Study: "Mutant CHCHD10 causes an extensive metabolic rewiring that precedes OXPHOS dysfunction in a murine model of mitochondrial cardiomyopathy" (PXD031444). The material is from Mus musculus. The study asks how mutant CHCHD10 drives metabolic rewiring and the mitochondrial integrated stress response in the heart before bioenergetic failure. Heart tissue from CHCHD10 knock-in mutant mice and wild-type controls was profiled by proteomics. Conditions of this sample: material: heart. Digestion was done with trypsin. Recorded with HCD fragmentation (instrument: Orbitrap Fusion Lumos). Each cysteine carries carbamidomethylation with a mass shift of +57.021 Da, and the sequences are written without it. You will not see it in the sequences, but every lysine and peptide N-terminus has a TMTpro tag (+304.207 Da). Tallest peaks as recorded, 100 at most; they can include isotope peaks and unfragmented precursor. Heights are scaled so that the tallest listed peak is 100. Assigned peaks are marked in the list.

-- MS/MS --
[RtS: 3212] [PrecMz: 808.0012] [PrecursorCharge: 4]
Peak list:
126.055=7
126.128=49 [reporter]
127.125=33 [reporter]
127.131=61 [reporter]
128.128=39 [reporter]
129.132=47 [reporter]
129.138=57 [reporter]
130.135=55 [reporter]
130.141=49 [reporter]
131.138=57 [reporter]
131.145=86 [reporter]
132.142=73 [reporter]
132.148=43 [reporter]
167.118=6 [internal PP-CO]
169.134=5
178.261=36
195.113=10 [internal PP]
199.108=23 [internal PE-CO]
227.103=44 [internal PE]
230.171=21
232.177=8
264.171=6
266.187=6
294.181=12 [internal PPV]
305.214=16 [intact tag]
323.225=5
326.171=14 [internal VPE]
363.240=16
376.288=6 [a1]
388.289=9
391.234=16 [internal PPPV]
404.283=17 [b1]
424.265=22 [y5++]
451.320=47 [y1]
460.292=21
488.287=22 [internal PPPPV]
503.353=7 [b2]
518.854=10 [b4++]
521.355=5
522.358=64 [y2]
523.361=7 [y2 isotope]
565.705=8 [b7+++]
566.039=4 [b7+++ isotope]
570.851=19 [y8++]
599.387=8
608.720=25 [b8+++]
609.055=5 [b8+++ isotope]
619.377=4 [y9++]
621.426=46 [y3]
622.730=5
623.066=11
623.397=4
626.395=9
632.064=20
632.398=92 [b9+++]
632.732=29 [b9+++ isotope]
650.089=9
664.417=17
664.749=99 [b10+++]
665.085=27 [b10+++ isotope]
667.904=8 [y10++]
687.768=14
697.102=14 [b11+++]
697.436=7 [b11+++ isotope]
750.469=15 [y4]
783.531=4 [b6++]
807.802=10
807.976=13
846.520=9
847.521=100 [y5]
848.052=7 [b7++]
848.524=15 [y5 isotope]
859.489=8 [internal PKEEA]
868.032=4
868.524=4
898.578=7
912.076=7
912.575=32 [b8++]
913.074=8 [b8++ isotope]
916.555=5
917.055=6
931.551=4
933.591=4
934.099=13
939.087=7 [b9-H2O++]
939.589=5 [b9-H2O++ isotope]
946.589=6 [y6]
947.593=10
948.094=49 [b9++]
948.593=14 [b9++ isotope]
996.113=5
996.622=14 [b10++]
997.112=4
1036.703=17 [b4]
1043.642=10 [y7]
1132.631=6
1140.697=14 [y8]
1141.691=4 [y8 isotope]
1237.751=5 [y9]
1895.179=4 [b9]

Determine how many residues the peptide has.
19 amino acid residues.

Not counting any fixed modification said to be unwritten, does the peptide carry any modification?
No, there is none to report.

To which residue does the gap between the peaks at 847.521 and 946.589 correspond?
For a gap of 99.068, the match is valine (V), with residue mass 99.068.

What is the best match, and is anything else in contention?
VVTKPKEEAPPPPVPEVAK 99%

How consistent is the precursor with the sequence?
The error is +3.6 ppm relative to the theoretical m/z of 807.9983.

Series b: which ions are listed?
b1, b2, b4, b6, b7, b8, b9, b10 and b11.